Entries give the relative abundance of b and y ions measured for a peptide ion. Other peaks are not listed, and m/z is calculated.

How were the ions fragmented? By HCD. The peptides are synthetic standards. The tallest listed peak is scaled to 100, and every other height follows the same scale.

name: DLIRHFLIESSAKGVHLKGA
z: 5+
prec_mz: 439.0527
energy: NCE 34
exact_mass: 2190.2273
moz: [138.089, 147.076, 229.118, 263.161, 275.171, 318.185, 323.194, 341.206, 342.202, 352.205, 388.255, 391.719, 405.253, 432.914, 440.772, 448.261, 484.288, 498.303, 504.284, 504.803, 523.291, 525.314, 527.804, 556.314, 565.318, 569.324, 592.325, 612.840, 624.383, 635.362, 648.867, 656.356, 681.404, 705.409, 782.431, 784.433, 809.499, 880.536, 895.515, 967.568, 1183.643]
relInt: [2, 25, 23, 18, 59, 28, 10, 17, 6, 17, 33, 96, 33, 8, 32, 100, 28, 32, 4, 36, 5, 23, 44, 5, 5, 30, 46, 7, 4, 72, 16, 3, 26, 4, 25, 5, 7, 3, 21, 4, 2]
assignment: ["y3(2+)", "y2", "b2", "y5(2+)", "y3", "b5(2+)", "y10(3+)", "y7(2+)", "b3", "y11(3+)", "y4", "b6(2+)", "y8(2+)", "y13(3+)", "y9(2+)", "b7(2+)", "y10(2+)", "b4", "b13(3+)", "b8(2+)", "b14(3+)", "y5", "y11(2+)", "b15(3+)", "y16(3+)", "b9(2+)", "y12(2+)", "b10(2+)", "y6", "b5", "y13(2+)", "b11(2+)", "y7", "y14(2+)", "b6", "b14(2+)", "y8", "y9", "b7", "y10", "y12"]

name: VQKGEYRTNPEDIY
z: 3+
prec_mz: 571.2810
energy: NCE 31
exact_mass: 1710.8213
moz: [182.081, 228.134, 295.165, 356.229, 538.778, 542.293, 587.304, 651.826, 709.339, 765.881, 1076.548, 1417.671]
relInt: [86, 26, 8, 2, 23, 2, 2, 11, 100, 12, 5, 4]
assignment: ["y1", "b2", "y2", "b3", "b9(2+)", "b5", "b10(2+)", "b11(2+)", "b12(2+)", "b13(2+)", "b9", "b12"]

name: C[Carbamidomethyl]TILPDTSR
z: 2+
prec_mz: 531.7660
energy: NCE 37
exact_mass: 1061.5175
moz: [175.119, 262.086, 262.151, 288.143, 344.685, 363.199, 375.170, 478.226, 575.278, 688.362, 801.446, 902.494]
relInt: [11, 33, 3, 7, 1, 46, 15, 7, 100, 42, 37, 8]
assignment: ["y1", "b2", "y2", "y5(2+)", "y6(2+)", "y3", "b3", "y4", "y5", "y6", "y7", "y8"]

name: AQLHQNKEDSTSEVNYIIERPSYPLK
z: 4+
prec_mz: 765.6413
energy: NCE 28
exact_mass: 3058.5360
moz: [147.113, 200.103, 260.197, 313.187, 357.250, 410.725, 430.753, 450.246, 475.246, 532.760, 551.816, 576.276, 578.305, 608.358, 626.799, 670.315, 689.890, 692.347, 704.398, 734.837, 746.912, 784.371, 796.446, 820.442, 828.087, 841.392, 847.417, 860.499, 860.967, 870.773, 901.772, 904.483, 916.459, 922.924, 949.485, 954.154, 955.007, 979.466, 989.541, 998.523, 1056.036, 1064.512, 1100.529, 1102.625, 1120.558, 1215.710, 1241.627, 1252.592, 1378.773, 1492.816]
relInt: [55, 100, 5, 14, 55, 9, 5, 27, 36, 55, 9, 18, 23, 14, 9, 14, 14, 23, 23, 27, 59, 23, 50, 14, 5, 36, 14, 14, 45, 9, 5, 91, 64, 23, 9, 41, 23, 9, 23, 50, 45, 9, 5, 36, 18, 14, 5, 5, 9, 14]
assignment: ["y1", "b2", "y2", "b3", "y3", "b7(2+)", "y7(2+)", "b4", "b8(2+)", "b9(2+)", "y9(2+)", "b10(2+)", "b5", "y10(2+)", "b11(2+)", "b12(2+)", "y11(2+)", "b6", "y6", "b13(2+)", "y12(2+)", "b14(2+)", "y13(2+)", "b7", "y21(3+)", "b15(2+)", "b22(3+)", "y7", "y14(2+)", "y22(3+)", "b23(3+)", "y15(2+)", "y23(3+)", "b16(2+)", "b8", "y24(3+)", "y16(2+)", "b17(2+)", "y8", "y17(2+)", "y18(2+)", "b9", "b19(2+)", "y9", "y19(2+)", "y10", "y21(2+)", "b11", "y11", "y12"]

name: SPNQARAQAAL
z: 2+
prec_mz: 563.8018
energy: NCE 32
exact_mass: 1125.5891
moz: [132.102, 185.092, 203.139, 299.135, 427.217, 462.736, 498.254, 520.286, 629.373, 700.410, 725.369, 828.469, 853.427, 924.465, 942.512, 995.502]
relInt: [50, 29, 52, 16, 82, 100, 70, 51, 30, 82, 17, 84, 49, 60, 93, 44]
assignment: ["y1", "b2", "y2", "b3", "b8(2+)", "b9(2+)", "b10(2+)", "y10(2+)", "y6", "y7", "b7", "y8", "b8", "b9", "y9", "b10"]

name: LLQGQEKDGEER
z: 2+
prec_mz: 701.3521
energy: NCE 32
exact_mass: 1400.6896
moz: [175.119, 227.175, 304.162, 355.234, 412.255, 490.226, 495.728, 524.239, 540.314, 588.268, 605.253, 644.810, 733.348, 862.390, 912.479, 990.449, 1047.470, 1098.543, 1175.529, 1227.585]
relInt: [37, 25, 39, 13, 5, 57, 3, 31, 5, 68, 38, 59, 38, 37, 13, 15, 100, 10, 40, 5]
assignment: ["y1", "b2", "y2", "b3", "b4", "y4", "y8(2+)", "y9(2+)", "b5", "y10(2+)", "y5", "y11(2+)", "y6", "y7", "b8", "y8", "y9", "b10", "y10", "b11"]

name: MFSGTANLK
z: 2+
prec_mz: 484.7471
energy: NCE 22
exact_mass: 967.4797
moz: [147.113, 279.116, 366.148, 419.227, 445.277, 546.325, 603.346, 690.378, 837.446]
relInt: [1, 34, 5, 5, 2, 2, 12, 100, 26]
assignment: ["y1", "b2", "b3", "y8(2+)", "y4", "y5", "y6", "y7", "y8"]